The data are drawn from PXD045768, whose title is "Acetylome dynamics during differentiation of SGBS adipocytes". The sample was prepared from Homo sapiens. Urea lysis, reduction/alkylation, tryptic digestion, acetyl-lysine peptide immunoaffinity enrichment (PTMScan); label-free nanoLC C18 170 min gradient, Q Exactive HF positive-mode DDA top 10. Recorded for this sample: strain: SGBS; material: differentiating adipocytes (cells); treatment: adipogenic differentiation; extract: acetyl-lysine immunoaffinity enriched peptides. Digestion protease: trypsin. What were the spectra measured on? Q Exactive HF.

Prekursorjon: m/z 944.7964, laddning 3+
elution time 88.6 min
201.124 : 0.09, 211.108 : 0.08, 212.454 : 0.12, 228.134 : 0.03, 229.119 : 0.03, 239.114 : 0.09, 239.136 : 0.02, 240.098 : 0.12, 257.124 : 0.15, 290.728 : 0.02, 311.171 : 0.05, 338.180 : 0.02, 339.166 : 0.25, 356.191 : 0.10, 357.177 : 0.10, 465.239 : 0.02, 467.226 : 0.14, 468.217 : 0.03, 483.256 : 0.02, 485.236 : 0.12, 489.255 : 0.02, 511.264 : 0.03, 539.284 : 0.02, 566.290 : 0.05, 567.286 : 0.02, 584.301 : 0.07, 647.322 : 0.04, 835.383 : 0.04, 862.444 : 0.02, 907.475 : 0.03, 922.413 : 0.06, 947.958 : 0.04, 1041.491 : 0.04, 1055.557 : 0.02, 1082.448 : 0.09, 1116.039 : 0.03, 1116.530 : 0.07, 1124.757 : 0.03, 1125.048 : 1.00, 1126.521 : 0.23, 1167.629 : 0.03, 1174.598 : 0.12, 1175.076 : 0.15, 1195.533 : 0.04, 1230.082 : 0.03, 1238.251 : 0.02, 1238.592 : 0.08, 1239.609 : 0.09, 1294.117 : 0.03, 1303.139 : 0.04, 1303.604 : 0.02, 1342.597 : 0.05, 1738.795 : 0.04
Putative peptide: EVQQVPAGERPLWFIC(+57.02)SGMGTQWR
Confidence in the match: very high
Modifications: carbamidomethylation on C16; Chemical formula: C126H190N36O35S2; Intensity explained: 69%; Backbone bonds with an ion: 13 of 23; Source protein: Fatty acid synthase (FASN, P49327); Precursor neutral mass: 2831.367 Da; Termini: one end was not made by the enzyme; Order not fixed by the main ion series: E1-V2, P6-E9, P11-W13, G18-M19, G20-T21, Q22-R24
Matched peaks: a2 at 201.124 | b2-H2O at 211.108 | int(VQ) at 228.134 | b2 at 229.119 | int(QQ) at 257.124 | b3-H2O at 339.166 | int(VQQ) at 356.191 | b3 at 357.177 | b4-H2O at 467.226 | b4-NH3 at 468.217 | b4 at 485.236 | y3 at 489.255 | int(PAGER) at 511.264 | b5-H2O at 566.290 | b5-NH3 at 567.286 | b5 at 584.301 | y5 at 647.322 | y7 at 835.383 | y8 at 922.413 | y15^2 at 947.958 | y9 at 1082.448 | y19-H2O^2 at 1116.039 | y19-NH3^2 at 1116.530 | y19^2 at 1125.048 | y10 at 1195.533 | y21-NH3^2 at 1230.082 | y21^2 at 1238.592 | y22-NH3^2 at 1294.117 | y11 at 1342.597 | y14 at 1738.795